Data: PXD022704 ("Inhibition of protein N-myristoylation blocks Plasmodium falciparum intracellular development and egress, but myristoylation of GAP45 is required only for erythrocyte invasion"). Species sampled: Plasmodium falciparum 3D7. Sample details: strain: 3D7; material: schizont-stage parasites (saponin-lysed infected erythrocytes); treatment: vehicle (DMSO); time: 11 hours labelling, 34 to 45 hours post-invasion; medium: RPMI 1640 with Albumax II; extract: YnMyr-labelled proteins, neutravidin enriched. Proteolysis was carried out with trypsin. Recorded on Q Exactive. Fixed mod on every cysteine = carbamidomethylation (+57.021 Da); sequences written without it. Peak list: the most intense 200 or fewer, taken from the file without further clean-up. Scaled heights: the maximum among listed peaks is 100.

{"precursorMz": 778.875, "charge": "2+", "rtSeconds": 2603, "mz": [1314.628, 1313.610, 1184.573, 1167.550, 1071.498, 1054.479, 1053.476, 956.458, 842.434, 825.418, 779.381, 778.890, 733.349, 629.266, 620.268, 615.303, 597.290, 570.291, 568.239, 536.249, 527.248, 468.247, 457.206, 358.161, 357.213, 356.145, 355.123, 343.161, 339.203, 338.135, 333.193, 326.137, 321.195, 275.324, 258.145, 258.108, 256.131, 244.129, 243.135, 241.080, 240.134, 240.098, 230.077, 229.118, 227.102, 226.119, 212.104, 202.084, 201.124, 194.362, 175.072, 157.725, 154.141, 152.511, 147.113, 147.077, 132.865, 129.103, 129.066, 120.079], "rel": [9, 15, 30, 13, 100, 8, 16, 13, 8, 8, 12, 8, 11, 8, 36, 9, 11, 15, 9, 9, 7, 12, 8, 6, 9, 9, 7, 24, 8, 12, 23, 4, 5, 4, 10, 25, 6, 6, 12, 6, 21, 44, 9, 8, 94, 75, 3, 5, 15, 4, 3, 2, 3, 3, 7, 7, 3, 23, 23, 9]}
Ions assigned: y2 +QP = 244.129, b2 +EK = 258.145, b3 +V = 357.213, b5 +EE = 615.303, b7 +NL = 842.434, b8 +N = 956.458, b9 +D = 1071.498, b9²⁺ = 536.249, b10 +I = 1184.573, b11 +E = 1313.610, y2-H2O = 226.119, y2-NH3 = 227.102, y3-NH3 = 356.145, b2-H2O = 240.134, b3-H2O = 339.203, b4-H2O = 468.247, b5-H2O = 597.290, b9-H2O = 1053.476, b9-H2O²⁺ = 527.248, b10-NH3 = 1167.550, int(VE-CO) = 201.124, int(ND-CO) = 202.084, int(VE) = 229.118, int(ND) = 230.077, int(EQ-H2O) = 240.098, int(IE) = 243.135, int(EQ) = 258.108, int(LND) = 343.161, int(VEE) = 358.161, int(NLND) = 457.206, b9-H2O 13C = 1054.479
First choice: EKVEENLNDIEQP [almost certain]
Mods: none
Calculated monoisotopic mass: 1555.7366 Da
Matched intensity: 70%
Cleavages seen: 8 of 12
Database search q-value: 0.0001
Protein: Inorganic anion exchanger, inorganic anion antiporter (PF3D7_1471200, Q8IKC7)
Measured neutral mass: 1555.735 Da
Order not shown by the fragments: E1-K2, N6-L7, Q12-P13